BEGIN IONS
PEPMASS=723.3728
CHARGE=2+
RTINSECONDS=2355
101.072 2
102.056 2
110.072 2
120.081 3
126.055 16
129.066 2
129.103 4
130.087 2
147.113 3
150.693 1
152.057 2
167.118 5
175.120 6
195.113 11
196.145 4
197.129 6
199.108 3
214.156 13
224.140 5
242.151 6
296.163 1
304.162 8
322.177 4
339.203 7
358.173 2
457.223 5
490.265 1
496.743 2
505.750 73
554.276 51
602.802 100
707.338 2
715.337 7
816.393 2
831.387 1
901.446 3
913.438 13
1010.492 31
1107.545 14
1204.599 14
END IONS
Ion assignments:
175.120,y1
304.162,y2
715.337,y6
358.173,y6(2+)
816.393,y7
913.438,y8
457.223,y8(2+)
1010.492,y9
505.750,y9(2+)
1107.545,y10
554.276,y10(2+)
1204.599,y11
602.802,y11(2+)
242.151,b2
339.203,b3
496.743,y9-18(2+)
224.140,b2-18
322.177,b3-17
101.072,a1
214.156,a2
167.118,int. PP-28
195.113,int. PP
199.108,int. PT
296.163,int. PPT
490.265,int. PPPPT
102.056,E immonium
Leading candidate: QLPPPPTPANEER (high, 99%)
Precursor error: +0.0 ppm | Share of listed intensity explained: 89% | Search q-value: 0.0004 | Protein: Actin nucleation-promoting factor WAS (WAS, P42768) | Species: Homo sapiens

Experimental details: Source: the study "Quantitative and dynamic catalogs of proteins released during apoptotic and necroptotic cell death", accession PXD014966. Species sampled: Homo sapiens. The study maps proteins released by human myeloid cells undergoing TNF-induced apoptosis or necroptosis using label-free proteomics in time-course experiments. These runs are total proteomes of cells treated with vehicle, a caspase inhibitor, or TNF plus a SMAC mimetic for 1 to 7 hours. Recorded for this sample: treatment: vehicle (DMSO); time: 7 h; method: label-free. Protein digestion was performed with trypsin. Fragment ions were generated by HCD.